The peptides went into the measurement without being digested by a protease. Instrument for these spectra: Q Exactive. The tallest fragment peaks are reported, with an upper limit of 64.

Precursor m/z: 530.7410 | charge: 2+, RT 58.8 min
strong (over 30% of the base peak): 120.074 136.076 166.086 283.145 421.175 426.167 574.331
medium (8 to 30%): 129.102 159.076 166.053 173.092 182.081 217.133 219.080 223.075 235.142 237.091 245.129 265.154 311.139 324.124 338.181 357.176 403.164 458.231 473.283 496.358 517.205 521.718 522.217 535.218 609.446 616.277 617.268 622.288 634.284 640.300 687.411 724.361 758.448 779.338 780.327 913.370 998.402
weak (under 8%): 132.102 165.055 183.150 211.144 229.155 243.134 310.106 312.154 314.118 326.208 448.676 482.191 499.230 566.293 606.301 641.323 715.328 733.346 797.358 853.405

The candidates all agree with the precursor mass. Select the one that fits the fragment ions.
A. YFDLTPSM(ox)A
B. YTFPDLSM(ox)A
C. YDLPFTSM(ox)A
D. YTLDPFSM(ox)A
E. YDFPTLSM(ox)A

Pick A, YFDLTPSM(ox)A. Per candidate, the matched b and y ions number 7 for A, 2 for B, 2 for C, 2 for D and 3 for E.

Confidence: very strong
Fragment matches: 136.076: immonium Y, 173.092: y2-CH4SO, 219.080: y2-H2O, 237.091: y2, 283.145: a2, 311.139: b2, 324.124: y3, 357.176: y4-CH4SO, 403.164: y4-H2O, 421.175: y4, 426.167: b3, 522.217: y5, 622.288: b5-H2O, 640.300: b5